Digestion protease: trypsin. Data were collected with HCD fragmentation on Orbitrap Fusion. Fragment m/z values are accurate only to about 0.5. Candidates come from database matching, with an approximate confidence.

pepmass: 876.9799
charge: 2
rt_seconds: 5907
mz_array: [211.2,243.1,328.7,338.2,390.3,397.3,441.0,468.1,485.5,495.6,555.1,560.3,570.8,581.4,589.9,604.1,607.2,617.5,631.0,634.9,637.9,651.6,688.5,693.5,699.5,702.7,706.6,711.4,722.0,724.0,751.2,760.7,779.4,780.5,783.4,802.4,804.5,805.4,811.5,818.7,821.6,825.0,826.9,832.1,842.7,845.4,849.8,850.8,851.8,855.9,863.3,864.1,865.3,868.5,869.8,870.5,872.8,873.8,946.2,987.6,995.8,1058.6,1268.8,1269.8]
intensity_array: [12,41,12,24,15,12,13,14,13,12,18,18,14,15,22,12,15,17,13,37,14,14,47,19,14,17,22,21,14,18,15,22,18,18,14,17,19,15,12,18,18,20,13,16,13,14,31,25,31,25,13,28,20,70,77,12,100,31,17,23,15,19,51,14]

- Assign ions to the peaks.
  390.3 is y4; 560.3 is y6 +AV; 688.5 is y8 +GA; 872.8 is y10 +AL; 987.6 is y11 +D; 1058.6 is y12 +A; 1268.8 is y14 +PL; 634.9 is y14^2; 699.5 is y15^2 +E; 243.1 is b2 +EL; 338.2 is b3-H2O; 485.5 is b4 or y11-H2O^2; 873.8 is y10 isotope; 1269.8 is y14 isotope

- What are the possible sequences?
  {"ELIEPLADALGAAVGASR": "99%"}

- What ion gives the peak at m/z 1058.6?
  m/z 1058.6 = y12; the last 12 residues (ADALGAAVGASR), charge 1+.

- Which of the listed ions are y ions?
  y4, y6, y8, y10, y11, y12, y14 and y15.